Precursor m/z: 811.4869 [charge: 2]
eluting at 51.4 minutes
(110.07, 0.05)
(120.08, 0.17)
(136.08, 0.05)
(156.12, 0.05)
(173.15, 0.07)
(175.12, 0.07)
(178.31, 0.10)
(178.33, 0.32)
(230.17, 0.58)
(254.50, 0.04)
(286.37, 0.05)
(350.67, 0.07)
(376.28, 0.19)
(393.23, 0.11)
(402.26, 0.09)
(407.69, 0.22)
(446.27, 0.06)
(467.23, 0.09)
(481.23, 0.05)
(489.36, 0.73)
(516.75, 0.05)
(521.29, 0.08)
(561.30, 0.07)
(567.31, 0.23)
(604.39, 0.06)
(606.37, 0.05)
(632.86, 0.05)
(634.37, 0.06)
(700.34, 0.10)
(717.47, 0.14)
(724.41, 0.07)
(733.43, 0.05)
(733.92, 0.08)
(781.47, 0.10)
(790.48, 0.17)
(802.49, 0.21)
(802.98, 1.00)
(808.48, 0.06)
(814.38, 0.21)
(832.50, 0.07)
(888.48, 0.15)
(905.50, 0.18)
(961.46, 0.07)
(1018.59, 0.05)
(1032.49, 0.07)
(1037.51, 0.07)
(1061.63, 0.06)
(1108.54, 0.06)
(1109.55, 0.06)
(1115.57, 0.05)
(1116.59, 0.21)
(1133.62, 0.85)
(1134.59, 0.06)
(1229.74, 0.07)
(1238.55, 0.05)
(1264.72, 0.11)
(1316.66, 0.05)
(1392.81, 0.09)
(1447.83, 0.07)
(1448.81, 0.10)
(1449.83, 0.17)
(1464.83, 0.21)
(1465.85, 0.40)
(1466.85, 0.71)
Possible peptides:
* [TMT6plex]-YGAIRDIDLK[TMT6plex]: 99%
PTMs: a TMT 6/10/11-plex tag on the N-terminus and a TMT 6/10/11-plex tag on K10 | Elemental formula: C68[13C]8H126N16[15N]2O20 | Calculated monoisotopic mass: 1620.9605 Da | Bond coverage: 8 of 9 | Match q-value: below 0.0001 | Protein match: Serine/arginine-rich splicing factor 1 (SRSF1, Q07955) | Protein's organism: Homo sapiens | Measured neutral mass: 1620.959 Da | Stretches of unproven order: G2-A3
Assigned peaks:
(110.07, 0.05) (?)
(120.08, 0.17) (?)
(136.08, 0.05) (immonium Y)
(156.12, 0.05) (?)
(173.15, 0.07) (?)
(175.12, 0.07) (?)
(178.31, 0.10) (?)
(178.33, 0.32) (?)
(230.17, 0.58) (intact tag)
(254.50, 0.04) (?)
(286.37, 0.05) (?)
(350.67, 0.07) (?)
(376.28, 0.19) (y_1)
(393.23, 0.11) (b_1)
(402.26, 0.09) (?)
(407.69, 0.22) (?)
(446.27, 0.06) (?)
(467.23, 0.09) (?)
(481.23, 0.05) (?)
(489.36, 0.73) (y_2)
(516.75, 0.05) (?)
(521.29, 0.08) (b_3)
(561.30, 0.07) (?)
(567.31, 0.23) (b_8^2)
(604.39, 0.06) (y_3)
(606.37, 0.05) (y_9-18^2)
(632.86, 0.05) (?)
(634.37, 0.06) (b_4)
(700.34, 0.10) (?)
(717.47, 0.14) (y_4)
(724.41, 0.07) (?)
(733.43, 0.05) (?)
(733.92, 0.08) (?)
(781.47, 0.10) (?)
(790.48, 0.17) (b_5)
(802.49, 0.21) (precursor-18^2)
(802.98, 1.00) (precursor-17^2)
(808.48, 0.06) (?)
(814.38, 0.21) (?)
(832.50, 0.07) (y_5)
(888.48, 0.15) (b_6-17)
(905.50, 0.18) (b_6)
(961.46, 0.07) (?)
(1018.59, 0.05) (b_7)
(1032.49, 0.07) (?)
(1037.51, 0.07) (?)
(1061.63, 0.06) (?)
(1108.54, 0.06) (?)
(1109.55, 0.06) (?)
(1115.57, 0.05) (?)
(1116.59, 0.21) (b_8-17)
(1133.62, 0.85) (b_8)
(1134.59, 0.06) (?)
(1229.74, 0.07) (y_9)
(1238.55, 0.05) (?)
(1264.72, 0.11) (?)
(1316.66, 0.05) (?)
(1392.81, 0.09) (?)
(1447.83, 0.07) (?)
(1448.81, 0.10) (?)
(1449.83, 0.17) (?)
(1464.83, 0.21) (?)
(1465.85, 0.40) (?)
(1466.85, 0.71) (?)

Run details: The sample is from Homo sapiens. Sample details: material: cultured cells. The digesting enzyme was trypsin. Note that the data were acquired on Orbitrap Fusion Lumos with HCD fragmentation.